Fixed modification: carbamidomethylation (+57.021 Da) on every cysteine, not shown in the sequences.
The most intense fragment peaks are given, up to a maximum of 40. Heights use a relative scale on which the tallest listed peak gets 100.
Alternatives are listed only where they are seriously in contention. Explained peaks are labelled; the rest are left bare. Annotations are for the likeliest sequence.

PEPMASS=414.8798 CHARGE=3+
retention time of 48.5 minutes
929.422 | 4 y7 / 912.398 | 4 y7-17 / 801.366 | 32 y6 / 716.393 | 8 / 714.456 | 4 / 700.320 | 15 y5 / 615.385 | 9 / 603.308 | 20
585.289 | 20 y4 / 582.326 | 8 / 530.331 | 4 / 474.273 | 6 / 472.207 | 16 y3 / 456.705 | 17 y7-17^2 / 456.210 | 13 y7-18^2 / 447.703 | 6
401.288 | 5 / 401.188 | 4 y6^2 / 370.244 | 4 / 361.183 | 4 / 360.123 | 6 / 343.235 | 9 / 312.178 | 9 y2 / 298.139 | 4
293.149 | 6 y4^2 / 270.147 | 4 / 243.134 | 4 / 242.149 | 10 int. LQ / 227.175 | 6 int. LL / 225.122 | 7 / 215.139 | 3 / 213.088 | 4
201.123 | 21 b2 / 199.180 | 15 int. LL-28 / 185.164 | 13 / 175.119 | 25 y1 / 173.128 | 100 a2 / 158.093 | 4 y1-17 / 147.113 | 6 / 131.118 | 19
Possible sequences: {"SLLQTDLCHR": 0.99}
Calculated monoisotopic mass: 1241.6187 Da
Precursor error: -0.9 ppm
Cleavages seen: 8 of 9
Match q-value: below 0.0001
From protein: 2-aminoethylphosphonate--pyruvate transaminase (phnW, Q1LMD7)
Observed mass: 1241.618 Da
Order not shown by the fragments: S1-L2

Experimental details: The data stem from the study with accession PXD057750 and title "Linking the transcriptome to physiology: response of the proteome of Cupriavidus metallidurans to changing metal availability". organism=Cupriavidus metallidurans CH34. Sample details: medium: Tris-buffered mineral salt medium with sodium gluconate. Peptides were generated by digestion with trypsin. Precursors were fragmented using HCD; instrument: Orbitrap Exploris 480.